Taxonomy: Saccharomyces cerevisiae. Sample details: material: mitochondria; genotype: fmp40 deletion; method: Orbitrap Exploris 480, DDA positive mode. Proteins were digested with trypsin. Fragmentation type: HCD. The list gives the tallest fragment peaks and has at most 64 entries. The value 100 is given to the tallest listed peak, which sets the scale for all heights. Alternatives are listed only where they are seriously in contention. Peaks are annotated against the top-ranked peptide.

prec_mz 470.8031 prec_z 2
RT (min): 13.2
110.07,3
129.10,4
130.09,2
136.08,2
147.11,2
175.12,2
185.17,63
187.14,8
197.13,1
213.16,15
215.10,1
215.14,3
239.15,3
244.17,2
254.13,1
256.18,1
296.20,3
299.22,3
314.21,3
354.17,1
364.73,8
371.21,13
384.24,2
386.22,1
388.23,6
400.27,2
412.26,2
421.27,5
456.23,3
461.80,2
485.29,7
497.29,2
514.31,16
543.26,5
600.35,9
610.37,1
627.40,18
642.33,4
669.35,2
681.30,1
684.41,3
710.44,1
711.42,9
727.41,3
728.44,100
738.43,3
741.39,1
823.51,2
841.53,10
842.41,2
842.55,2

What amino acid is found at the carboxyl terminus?
That is lysine (K).

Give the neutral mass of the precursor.
Taking the proton mass 1.00728 off the m/z and then multiplying by 2 gives 939.592 Da.

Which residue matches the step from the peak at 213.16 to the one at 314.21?
The spacing comes out at 101.05. That corresponds to threonine (T), residue mass 101.05.

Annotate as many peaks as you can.
147.11 y1 | 244.17 y2 | 400.27 y3 | 514.31 y4 | 627.40 y5 | 728.44 y6 | 364.73 y6^2 | 841.53 y7 | 421.27 y7^2 | 213.16 b2 | 314.21 b3 | 129.10 y1-H2O | 130.09 y1-NH3 | 497.29 y4-NH3 | 610.37 y5-NH3 | 710.44 y6-H2O | 711.42 y6-NH3 | 823.51 y7-H2O | 412.26 y7-H2O^2 | 296.20 b3-H2O | 185.17 a2 | 461.80 prec-H2O^2 | 187.14 internal IT-CO | 197.13 internal IT-H2O | 215.14 internal IT | 384.24 internal LNR | 485.29 internal TLNR

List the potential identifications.
* VITLNRPK | 99%

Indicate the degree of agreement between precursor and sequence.
The calculated m/z is 470.8006, so the error is +5.4 ppm.

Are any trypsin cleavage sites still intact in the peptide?
No.